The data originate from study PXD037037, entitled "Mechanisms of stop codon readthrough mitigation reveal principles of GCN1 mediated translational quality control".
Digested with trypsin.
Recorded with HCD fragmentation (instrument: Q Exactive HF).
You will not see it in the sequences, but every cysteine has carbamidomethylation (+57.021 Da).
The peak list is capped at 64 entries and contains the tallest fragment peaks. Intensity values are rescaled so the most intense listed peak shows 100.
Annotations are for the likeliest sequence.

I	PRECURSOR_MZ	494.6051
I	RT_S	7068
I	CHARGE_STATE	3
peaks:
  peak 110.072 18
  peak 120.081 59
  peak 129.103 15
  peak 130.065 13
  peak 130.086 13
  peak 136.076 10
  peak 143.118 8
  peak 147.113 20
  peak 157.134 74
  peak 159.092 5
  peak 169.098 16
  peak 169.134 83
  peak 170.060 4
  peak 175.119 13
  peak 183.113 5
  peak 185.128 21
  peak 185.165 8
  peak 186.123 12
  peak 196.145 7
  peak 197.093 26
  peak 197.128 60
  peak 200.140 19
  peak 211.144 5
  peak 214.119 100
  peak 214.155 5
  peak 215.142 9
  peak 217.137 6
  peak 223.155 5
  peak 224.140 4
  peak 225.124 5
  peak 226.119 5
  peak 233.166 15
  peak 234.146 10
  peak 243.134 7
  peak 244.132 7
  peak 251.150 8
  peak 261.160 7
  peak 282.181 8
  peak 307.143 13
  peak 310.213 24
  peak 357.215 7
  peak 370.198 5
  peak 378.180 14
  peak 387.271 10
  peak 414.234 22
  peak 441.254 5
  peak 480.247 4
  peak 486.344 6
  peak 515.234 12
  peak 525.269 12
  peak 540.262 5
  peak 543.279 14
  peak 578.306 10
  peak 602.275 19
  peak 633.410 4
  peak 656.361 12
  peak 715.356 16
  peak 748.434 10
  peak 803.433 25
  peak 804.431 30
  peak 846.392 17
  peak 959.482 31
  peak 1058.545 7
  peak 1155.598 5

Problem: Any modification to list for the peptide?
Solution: None.

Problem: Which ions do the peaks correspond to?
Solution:
110.072: immonium H
129.103: y1-H2O
130.086: y1-NH3
147.113: y1
186.123: a2
197.093: b2-NH3
214.119: b2
307.143: y2
310.213: int. IPV
378.180: y3
441.254: int. PVLM
480.247: y8++
515.234: y4
578.306: y10++
602.275: y5
715.356: y6
846.392: y7
959.482: y8
1058.545: y9
1155.598: y10

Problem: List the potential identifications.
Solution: VNIPVLMISHACK
Estimated confidence: 99%
Alternatives: none found
Looks chimeric with: QLDFVIVR, charge 2, m/z 495.29; its peaks: y1 175.119, y3 387.271, y4 486.344, y5 633.410, y6 748.434